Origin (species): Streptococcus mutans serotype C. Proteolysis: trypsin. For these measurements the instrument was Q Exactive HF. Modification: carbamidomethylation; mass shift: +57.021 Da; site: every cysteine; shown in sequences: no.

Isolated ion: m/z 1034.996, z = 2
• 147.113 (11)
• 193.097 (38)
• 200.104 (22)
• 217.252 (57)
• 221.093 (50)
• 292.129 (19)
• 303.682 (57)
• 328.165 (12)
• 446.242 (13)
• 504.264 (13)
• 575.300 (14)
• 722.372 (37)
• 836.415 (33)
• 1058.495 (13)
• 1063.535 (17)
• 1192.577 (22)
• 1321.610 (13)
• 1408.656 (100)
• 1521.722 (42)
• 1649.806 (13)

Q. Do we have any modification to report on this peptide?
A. No, none.

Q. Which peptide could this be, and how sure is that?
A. GYAQQLSEENLNFAELDK
Confidence: 99%

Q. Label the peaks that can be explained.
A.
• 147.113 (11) y1
• 193.097 (38) a2
• 200.104 (22) internal AQ
• 217.252 (57) unassigned
• 221.093 (50) b2
• 292.129 (19) b3
• 303.682 (57) unassigned
• 328.165 (12) unassigned
• 446.242 (13) internal LNFA
• 504.264 (13) y4
• 575.300 (14) y5
• 722.372 (37) y6
• 836.415 (33) y7
• 1058.495 (13) unassigned
• 1063.535 (17) y9
• 1192.577 (22) y10
• 1321.610 (13) y11
• 1408.656 (100) y12
• 1521.722 (42) y13
• 1649.806 (13) y14

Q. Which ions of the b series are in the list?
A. b2 and b3.

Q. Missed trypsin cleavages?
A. None present.